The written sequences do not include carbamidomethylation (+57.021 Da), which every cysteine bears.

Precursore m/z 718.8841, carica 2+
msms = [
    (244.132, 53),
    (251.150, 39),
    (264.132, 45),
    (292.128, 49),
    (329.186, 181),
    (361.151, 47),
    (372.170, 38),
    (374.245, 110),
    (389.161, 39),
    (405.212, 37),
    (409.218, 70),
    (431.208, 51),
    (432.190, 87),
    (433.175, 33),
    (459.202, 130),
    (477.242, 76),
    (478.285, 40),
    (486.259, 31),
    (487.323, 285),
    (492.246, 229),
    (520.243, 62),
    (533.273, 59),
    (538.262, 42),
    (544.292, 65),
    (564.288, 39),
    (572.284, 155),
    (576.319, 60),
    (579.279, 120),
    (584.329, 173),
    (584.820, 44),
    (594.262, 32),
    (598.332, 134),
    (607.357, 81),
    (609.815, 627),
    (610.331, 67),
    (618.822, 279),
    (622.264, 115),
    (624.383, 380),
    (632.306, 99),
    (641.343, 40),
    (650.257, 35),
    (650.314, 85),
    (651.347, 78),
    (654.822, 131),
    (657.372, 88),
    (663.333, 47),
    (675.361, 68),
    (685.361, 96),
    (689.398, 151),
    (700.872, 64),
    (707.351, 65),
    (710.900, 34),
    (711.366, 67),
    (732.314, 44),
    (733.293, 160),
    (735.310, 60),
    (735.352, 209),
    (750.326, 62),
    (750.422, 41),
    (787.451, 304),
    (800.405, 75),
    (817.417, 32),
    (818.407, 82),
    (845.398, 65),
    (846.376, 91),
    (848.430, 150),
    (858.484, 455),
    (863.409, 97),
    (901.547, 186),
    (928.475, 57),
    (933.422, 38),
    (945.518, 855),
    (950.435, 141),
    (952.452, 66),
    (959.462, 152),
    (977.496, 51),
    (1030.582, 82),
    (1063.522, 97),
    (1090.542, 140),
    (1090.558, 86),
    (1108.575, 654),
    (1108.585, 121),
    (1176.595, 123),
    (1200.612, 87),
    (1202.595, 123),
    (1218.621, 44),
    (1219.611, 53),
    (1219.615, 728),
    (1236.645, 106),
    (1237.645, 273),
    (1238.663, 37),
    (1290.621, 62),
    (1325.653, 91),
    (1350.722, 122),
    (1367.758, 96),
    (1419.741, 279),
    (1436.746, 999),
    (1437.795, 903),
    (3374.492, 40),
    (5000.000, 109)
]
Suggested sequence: SLQYSAYHLLNK
Estimated confidence: near certain, 99%
Modifications: none; Monoisotopic mass: 1435.7460 Da; Share of listed intensity explained: 47%; Bonds covered: 10 of 11; Precursor neutral mass: 1435.754 Da
Assignments: 244.13 y2-NH3+; 329.19 b3+; 374.25 y3+; 405.21 int. LQY; 459.20 int. SAYH; 487.32 y4+; 492.25 b4+; 579.28 b5+; 607.36 y5-NH3+; 609.82 y10-H2O++; 618.82 y10++; 624.38 y5+; 632.31 b6-H2O+; 650.31 b6+; 675.36 y11++; 787.45 y6+; 858.48 y7+; 928.48 y8-NH3+; 933.42 b8-NH3+; 945.52 y8+; 950.44 b8+; 1063.52 b9+; 1090.56 y9-H2O+; 1108.58 y9+; 1176.60 b10+; 1218.62 y10-H2O+; 1219.61 y10-NH3+; 1236.65 y10+; 1436.75 prec+

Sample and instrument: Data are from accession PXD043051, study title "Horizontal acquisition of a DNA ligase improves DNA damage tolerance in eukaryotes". The sample under study is from Adineta vaga. Conditions of this sample: material: whole animal soluble protein extract. The enzyme used for digestion was trypsin. These spectra were measured on timsTOF Pro.